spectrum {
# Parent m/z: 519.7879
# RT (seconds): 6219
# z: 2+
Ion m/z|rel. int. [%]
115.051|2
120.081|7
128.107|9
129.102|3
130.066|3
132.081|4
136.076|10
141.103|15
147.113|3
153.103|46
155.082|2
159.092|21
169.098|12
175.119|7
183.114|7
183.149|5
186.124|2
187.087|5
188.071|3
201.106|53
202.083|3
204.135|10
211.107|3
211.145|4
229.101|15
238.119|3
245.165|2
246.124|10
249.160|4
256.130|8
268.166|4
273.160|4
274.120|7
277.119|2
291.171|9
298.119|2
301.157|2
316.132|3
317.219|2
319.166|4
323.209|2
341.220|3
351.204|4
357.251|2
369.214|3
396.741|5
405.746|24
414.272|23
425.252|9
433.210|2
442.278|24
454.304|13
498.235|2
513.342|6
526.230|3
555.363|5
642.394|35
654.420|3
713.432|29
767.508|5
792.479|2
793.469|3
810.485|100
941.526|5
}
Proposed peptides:
  [Gln->pyro-Glu]-QVEWVPIGK (confidence 90%)
Theoretical neutral mass: 1037.5546 Da
Precursor mass error: +6.4 ppm
Share of listed intensity explained: 13%
Bonds covered: 6 of 8
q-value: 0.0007
Source protein: Sucrose-6-phosphate hydrolase (BmSuc1, B2DD57)
Position in protein: 424-432
Species: Bombyx mori
Measured neutral mass: 1037.561 Da
Assigned peaks:
y(1)-H2O: 129.102
y(1): 147.113
imm(W): 159.092
a(2): 183.114
y(2)-H2O: 186.124
y(2): 204.135
b(2): 211.107
y(3): 317.219
y(4): 414.272
a(4): 498.235
y(5): 513.342
b(4): 526.230

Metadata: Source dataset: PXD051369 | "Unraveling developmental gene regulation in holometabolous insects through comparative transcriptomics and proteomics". The material is from Bombyx mori. Sample details: material: whole animal; time: pupa, day 3 post-pupation; stage: pupa. Enzyme: trypsin. MS/MS on Orbitrap Exploris 480, fragmentation by HCD.